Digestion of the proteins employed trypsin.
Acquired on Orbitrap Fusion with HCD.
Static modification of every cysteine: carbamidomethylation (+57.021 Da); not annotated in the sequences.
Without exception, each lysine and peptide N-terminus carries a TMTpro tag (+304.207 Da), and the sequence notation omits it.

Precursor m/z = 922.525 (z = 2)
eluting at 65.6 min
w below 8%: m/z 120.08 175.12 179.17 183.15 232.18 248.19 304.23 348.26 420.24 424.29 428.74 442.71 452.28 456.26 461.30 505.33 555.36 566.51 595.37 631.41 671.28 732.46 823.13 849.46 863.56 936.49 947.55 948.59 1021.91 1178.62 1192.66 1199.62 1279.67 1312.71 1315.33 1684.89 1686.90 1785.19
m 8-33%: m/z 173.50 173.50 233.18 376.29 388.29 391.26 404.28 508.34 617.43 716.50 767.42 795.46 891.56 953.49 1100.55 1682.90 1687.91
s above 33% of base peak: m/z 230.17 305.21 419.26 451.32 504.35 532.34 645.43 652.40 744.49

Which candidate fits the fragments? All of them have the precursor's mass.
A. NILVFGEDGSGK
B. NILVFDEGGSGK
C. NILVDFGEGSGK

Answer: A
Matching the b and y ions to the spectrum gives 16 for A, 14 for B and 12 for C.

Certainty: high, 99%
Identified fragments:
immonium F	120.08
cleaved tag	305.21
a1+	391.26
b1+	419.26
y1+	451.32
a2+	504.35
y2+	508.34
b2+	532.34
y3+	595.37
a3+	617.43
b3+	645.43
y4+	652.40
a4+	716.50
b4+	744.49
y5+	767.42
a5+	863.56
b5+	891.56
b6+	948.59
y7+	953.49
y8+	1100.55
b8+	1192.66
y9+	1199.62
y10+	1312.71